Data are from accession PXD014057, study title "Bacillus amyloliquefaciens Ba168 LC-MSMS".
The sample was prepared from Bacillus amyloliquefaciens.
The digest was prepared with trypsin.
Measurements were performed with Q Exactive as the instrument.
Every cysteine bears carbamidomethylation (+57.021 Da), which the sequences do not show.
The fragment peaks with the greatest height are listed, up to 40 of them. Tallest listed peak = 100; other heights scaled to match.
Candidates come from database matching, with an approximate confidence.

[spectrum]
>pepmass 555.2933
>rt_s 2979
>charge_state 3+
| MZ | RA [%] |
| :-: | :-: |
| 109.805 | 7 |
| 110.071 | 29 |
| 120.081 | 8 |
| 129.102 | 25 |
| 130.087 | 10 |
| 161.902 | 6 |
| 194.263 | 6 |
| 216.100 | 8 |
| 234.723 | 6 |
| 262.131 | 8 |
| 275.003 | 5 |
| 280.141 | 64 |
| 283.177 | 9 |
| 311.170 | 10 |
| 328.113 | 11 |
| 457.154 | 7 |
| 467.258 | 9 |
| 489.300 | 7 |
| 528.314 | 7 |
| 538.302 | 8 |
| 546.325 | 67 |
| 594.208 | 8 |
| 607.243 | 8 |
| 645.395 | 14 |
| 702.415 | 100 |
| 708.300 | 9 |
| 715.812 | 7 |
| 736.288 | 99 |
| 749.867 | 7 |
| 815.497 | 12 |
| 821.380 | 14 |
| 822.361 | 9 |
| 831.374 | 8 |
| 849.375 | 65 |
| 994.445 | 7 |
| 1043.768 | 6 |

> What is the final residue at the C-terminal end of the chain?
K, lysine.

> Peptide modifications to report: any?
No modifications to list.

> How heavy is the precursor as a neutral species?
1662.858 Da, where the mass equals 3 times (m/z − 1.00728).

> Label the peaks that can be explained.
{"110.071": "H immonium", "129.102": "y1-H2O", "130.087": "y1-NH3", "216.100": "internal-GGT", "262.131": "b3-H2O", "280.141": "b3", "328.113": "internal-PDD", "457.154": "internal-PDDE", "489.300": "y5", "528.314": "y6-H2O", "546.325": "y6", "607.243": "b6", "645.395": "y7", "702.415": "y8", "708.300": "a7", "736.288": "b7", "815.497": "y9", "821.380": "a8", "849.375": "b8"}

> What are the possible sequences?
AAHPDDEIIGVGGTLAK, probability 99%